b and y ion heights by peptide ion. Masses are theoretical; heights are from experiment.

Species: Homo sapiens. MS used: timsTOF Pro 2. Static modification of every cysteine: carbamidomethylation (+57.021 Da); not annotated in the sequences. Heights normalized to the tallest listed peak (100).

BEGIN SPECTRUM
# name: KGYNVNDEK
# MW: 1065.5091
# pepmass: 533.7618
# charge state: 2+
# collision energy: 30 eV
Ion m/z, Rel. Int., ion
276.155, 30, y_2+
391.182, 48, y_3+
463.230, 59, b_4+
505.225, 100, y_4+
562.298, 58, b_5+
604.294, 52, y_5+
676.341, 54, b_6+
718.337, 52, y_6+
791.368, 66, b_7+
881.400, 56, y_7+
920.411, 77, b_8+
938.421, 57, y_8+
END SPECTRUM

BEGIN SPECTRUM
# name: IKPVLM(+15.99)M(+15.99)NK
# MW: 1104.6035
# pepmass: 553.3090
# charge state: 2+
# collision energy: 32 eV
Ion m/z, Rel. Int., ion
242.186, 27, b_2+
408.191, 24, y_3+
555.227, 22, y_4+
668.311, 40, y_5+
767.379, 21, y_6+
864.432, 100, y_7+
959.505, 23, b_8+
992.527, 25, y_8+
END SPECTRUM

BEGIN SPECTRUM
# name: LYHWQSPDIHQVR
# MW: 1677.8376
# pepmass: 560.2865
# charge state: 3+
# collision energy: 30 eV
Ion m/z, Rel. Int., ion
326.698, 61, y_5++
402.246, 67, y_3+
414.214, 100, b_3+
432.738, 46, y_7++
476.254, 61, y_8++
539.305, 52, y_4+
540.283, 63, y_9++
600.293, 44, b_4+
633.323, 32, y_10++
701.852, 42, y_11++
703.336, 41, b_11++
728.352, 32, b_5+
767.416, 28, y_6+
815.383, 41, b_6+
864.469, 24, y_7+
951.501, 54, y_8+
1027.463, 27, b_8+
1079.559, 33, y_9+
END SPECTRUM

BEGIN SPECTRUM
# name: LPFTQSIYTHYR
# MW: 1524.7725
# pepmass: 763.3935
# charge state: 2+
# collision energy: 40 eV
Ion m/z, Rel. Int., ion
739.352, 100, y_5+
852.436, 72, y_6+
950.498, 55, b_8+
1067.527, 54, y_8+
1412.696, 71, y_11+
END SPECTRUM

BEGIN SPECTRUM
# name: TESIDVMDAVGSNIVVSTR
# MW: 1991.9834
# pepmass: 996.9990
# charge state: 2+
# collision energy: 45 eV
Ion m/z, Rel. Int., ion
363.199, 100, y_3+
431.214, 40, b_4+
462.267, 62, y_4+
546.241, 35, b_5+
561.336, 62, y_5+
645.309, 56, b_6+
776.349, 9, b_7+
788.462, 50, y_7+
875.495, 46, y_8+
891.376, 43, b_8+
932.516, 96, y_9+
962.414, 28, b_9+
1031.584, 64, y_10+
1061.482, 60, b_10+
1102.621, 69, y_11+
1118.503, 32, b_11+
1205.535, 32, b_12+
1217.648, 54, y_12+
1348.689, 42, y_13+
1432.662, 28, b_14+
1531.731, 10, b_15+
1562.784, 63, y_15+
END SPECTRUM

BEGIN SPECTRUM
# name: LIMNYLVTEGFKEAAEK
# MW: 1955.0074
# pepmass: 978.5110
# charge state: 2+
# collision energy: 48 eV
Ion m/z, Rel. Int., ion
276.155, 72, y_2+
347.193, 6, y_3+
472.259, 44, b_4+
635.322, 100, b_5+
748.406, 72, b_6+
822.436, 57, y_7+
847.475, 39, b_7+
879.457, 31, y_8+
948.522, 43, b_8+
1109.547, 67, y_10+
1208.616, 38, y_11+
1484.763, 28, y_13+
END SPECTRUM

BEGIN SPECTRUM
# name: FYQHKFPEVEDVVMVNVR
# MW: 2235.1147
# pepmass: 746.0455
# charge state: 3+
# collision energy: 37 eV
Ion m/z, Rel. Int., ion
311.139, 71, b_2+
487.299, 71, y_4+
588.795, 100, b_9++
618.339, 76, y_5+
653.317, 14, b_10++
710.830, 83, b_11++
717.408, 59, y_6+
760.364, 24, b_12++
809.899, 65, b_13++
851.420, 41, b_6+
931.503, 44, y_8+
963.499, 70, y_16++
1060.546, 66, y_9+
1159.614, 13, y_10+
1305.626, 53, b_10+
END SPECTRUM

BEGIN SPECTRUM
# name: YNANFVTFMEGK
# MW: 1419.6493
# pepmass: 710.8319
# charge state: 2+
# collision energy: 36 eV
Ion m/z, Rel. Int., ion
204.134, 75, y_2+
278.114, 81, b_2+
333.177, 62, y_3+
349.151, 93, b_3+
464.217, 73, y_4+
610.262, 73, b_5+
611.286, 49, y_5+
709.330, 76, b_6+
712.333, 77, y_6+
811.402, 49, y_7+
957.446, 58, b_8+
958.470, 61, y_8+
1072.513, 88, y_9+
1143.550, 100, y_10+
1257.593, 40, y_11+
1274.551, 52, b_11+
END SPECTRUM

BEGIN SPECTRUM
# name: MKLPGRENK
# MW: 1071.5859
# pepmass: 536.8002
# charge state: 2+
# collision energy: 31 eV
Ion m/z, Rel. Int., ion
373.227, 17, b_3+
546.299, 22, y_4+
700.374, 100, y_6+
812.445, 24, b_7+
813.458, 52, y_7+
926.488, 16, b_8+
941.553, 28, y_8+
END SPECTRUM

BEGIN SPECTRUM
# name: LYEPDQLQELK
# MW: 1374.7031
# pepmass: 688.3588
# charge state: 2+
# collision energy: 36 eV
Ion m/z, Rel. Int., ion
260.197, 96, y_2+
277.155, 70, b_2+
406.197, 59, b_3+
517.298, 54, y_4+
758.441, 98, y_6+
873.468, 30, y_7+
970.520, 84, y_8+
987.478, 100, b_8+
1099.563, 82, y_9+
1262.626, 45, y_10+
END SPECTRUM